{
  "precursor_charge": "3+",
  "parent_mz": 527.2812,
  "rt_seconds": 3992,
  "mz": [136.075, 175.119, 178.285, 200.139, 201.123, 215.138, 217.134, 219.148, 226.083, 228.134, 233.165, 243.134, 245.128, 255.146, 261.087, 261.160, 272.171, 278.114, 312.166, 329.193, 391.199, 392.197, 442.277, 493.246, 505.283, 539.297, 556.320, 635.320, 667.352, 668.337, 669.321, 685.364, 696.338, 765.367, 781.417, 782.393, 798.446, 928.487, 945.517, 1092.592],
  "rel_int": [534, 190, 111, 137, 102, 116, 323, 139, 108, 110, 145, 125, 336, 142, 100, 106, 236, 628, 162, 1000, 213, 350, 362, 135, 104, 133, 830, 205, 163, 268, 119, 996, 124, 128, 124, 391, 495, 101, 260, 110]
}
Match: YNLPFFLENLGPR, probability 0.99
Formula: C76H110N18O19; Theoretical neutral mass: 1578.8195 Da; Explained intensity: 92%; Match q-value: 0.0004; Stretches of unproven order: Y1-N2
Identified fragments:
y1 175.119
y2 272.171
y3 329.193
y4 442.277
y5 556.320
y6 685.364
y7 798.446
y8 945.517
y9 1092.592
b2 278.114
b3 391.199
b5 635.320
b6 782.393
y2-NH3 255.146
y3-NH3 312.166
y5-NH3 539.297
y6-H2O 667.352
y6-NH3 668.337
y7-NH3 781.417
y8-NH3 928.487
b2-NH3 261.087
b6-NH3 765.367
internal-NL-CO 200.139
internal-LE-CO 215.138
internal-PF-CO 217.134
internal-NL 228.134
internal-FL-CO 233.165
internal-LE 243.134
internal-PF 245.128
internal-FL 261.160
internal-PFF 392.197
internal-LPFF 505.283
imm. Y 136.075

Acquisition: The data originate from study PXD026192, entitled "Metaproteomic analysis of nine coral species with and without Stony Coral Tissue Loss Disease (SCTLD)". Sample conditions: organism: Meandrina meandrites; material: coral nubbin (tissue with skeleton). Peptides were produced with trypsin as the protease. The data come from Orbitrap Fusion Lumos.